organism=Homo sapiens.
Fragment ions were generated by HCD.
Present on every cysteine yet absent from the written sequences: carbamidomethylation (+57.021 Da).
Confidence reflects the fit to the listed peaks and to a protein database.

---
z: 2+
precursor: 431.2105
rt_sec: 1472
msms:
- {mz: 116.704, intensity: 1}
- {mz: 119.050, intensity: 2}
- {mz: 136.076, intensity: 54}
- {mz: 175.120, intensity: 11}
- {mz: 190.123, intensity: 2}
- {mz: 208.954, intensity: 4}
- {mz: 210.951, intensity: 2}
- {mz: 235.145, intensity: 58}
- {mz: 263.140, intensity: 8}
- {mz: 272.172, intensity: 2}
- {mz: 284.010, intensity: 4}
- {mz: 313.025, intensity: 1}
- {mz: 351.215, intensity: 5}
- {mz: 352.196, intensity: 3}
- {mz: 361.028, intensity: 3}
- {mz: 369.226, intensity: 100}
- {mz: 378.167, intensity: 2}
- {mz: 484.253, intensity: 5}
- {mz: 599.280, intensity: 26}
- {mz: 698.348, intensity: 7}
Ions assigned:
y1 +R	175.120
y2 +P	272.172
y3 +P	369.226
y4 +D	484.253
y5 +D	599.280
y6 +V	698.348
b2 +YV	263.140
b3 +D	378.167
y3-H2O	351.215
y3-NH3	352.196
a2	235.145
imm(Y)	136.076
Peptide: YVDDPPR [0.99]
Chemical formula: C38H56N10O13; Calculated mass: 860.4028 Da; Mass error: +4.2 ppm; Matched intensity: 94%; Bonds covered: 6 of 6; Protein: GTP cyclohydrolase 1 feedback regulatory protein (GCHFR, P30047); Position in protein: 48-54; Organism: Homo sapiens